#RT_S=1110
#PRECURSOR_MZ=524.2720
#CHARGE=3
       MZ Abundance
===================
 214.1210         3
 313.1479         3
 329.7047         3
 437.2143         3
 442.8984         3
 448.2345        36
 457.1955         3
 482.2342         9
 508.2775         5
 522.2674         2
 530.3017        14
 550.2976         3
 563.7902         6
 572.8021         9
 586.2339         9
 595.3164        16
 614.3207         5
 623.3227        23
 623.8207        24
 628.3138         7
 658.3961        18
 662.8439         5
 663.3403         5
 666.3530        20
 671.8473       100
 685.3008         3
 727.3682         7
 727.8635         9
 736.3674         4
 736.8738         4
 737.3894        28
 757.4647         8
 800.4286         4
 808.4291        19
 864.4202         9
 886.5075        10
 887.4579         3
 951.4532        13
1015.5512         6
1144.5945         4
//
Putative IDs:
  VEPTEEEVKNQIR: 99%
Modified residues: none | Calculated monoisotopic mass: 1569.7999 Da | Mass error: -3.6 ppm | Neutral mass: 1569.794 Da
Ion assignments: {"530.3017": "y4", "658.3961": "y5", "329.7047": "y5++", "757.4647": "y6", "886.5075": "y7", "1015.5512": "y8", "508.2775": "y8++", "1144.5945": "y9", "572.8021": "y9++", "623.3227": "y10++", "671.8473": "y11++", "448.2345": "y11+++", "736.3674": "y12++", "685.3008": "b6", "563.7902": "y9-H2O++", "614.3207": "y10-H2O++", "662.8439": "y11-H2O++", "663.3403": "y11-NH3++", "727.3682": "y12-H2O++", "727.8635": "y12-NH3++", "586.2339": "PTEEE internal", "623.8207": "y10++ 13C", "736.8738": "y12++ 13C"}

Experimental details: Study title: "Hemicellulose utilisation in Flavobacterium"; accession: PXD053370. The sample under study is from Flavobacterium sp. F52. Digested with trypsin. Instrument: Orbitrap Fusion.